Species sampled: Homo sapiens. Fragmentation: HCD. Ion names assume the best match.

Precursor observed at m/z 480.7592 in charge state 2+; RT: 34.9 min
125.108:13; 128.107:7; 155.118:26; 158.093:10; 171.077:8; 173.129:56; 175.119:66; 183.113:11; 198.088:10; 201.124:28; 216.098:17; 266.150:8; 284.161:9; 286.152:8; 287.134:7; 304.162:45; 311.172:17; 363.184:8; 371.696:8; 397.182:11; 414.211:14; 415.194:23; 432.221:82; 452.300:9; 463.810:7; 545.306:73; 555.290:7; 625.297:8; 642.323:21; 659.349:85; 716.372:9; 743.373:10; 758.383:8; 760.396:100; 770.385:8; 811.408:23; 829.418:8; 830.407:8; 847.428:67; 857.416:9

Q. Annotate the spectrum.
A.
175.119: y1
304.162: y2
432.221: y3
545.306: y4
659.349: y5
760.396: y6
847.428: y7
201.124: b2
158.093: y1-NH3
286.152: y2-H2O
287.134: y2-NH3
414.211: y3-H2O
415.194: y3-NH3
642.323: y5-NH3
743.373: y6-NH3
371.696: y6-H2O^2
829.418: y7-H2O
830.407: y7-NH3
183.113: b2-H2O
284.161: b3-H2O
173.129: a2
198.088: TN-H2O internal
216.098: TN internal

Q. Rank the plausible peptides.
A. LSTNLQER (99%)

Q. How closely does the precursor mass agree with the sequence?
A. Compared with the calculated m/z (480.7591), the error amounts to +0.2 ppm.